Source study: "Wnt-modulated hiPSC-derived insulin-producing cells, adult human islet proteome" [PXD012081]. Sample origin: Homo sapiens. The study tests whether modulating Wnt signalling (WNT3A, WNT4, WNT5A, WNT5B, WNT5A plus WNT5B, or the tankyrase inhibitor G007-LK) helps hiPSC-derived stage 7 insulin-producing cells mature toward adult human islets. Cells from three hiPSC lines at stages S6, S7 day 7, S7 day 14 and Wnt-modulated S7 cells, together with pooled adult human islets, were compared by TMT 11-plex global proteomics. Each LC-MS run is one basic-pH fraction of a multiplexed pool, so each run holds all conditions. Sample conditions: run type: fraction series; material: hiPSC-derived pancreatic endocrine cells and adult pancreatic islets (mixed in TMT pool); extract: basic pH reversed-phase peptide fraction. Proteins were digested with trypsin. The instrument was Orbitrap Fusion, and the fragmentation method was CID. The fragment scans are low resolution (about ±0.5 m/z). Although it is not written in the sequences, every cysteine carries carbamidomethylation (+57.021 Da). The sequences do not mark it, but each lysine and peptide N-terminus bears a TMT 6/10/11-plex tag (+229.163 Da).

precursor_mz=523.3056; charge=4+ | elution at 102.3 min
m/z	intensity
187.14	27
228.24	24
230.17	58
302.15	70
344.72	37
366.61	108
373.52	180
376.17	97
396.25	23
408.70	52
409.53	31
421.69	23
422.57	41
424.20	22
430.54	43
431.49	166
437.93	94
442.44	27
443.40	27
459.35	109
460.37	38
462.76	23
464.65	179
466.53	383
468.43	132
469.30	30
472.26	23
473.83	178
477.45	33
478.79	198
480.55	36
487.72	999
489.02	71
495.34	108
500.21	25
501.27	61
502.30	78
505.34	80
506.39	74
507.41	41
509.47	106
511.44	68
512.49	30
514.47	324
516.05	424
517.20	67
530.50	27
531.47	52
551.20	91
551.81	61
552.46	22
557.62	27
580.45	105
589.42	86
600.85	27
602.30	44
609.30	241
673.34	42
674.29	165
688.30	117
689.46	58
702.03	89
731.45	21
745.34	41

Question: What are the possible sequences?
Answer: VIFVGEDAVDAGGVRK
ID confidence: 0.99

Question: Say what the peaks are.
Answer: 376.17 -> y1, 466.53 -> y7++, 516.05 -> y8++, 551.20 -> y9++, 609.30 -> y10++, 468.43 -> y12+++, 589.42 -> b3, 580.45 -> b9++, 495.34 -> b7++ or y13-H2O+++, 688.30 -> y4 or b4, 702.03 -> y12++ or b12++

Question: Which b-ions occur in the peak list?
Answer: b3 and b9.

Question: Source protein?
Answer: Probable E3 ubiquitin-protein ligase HERC4 (HERC4, Q5GLZ8), residues 740 to 755.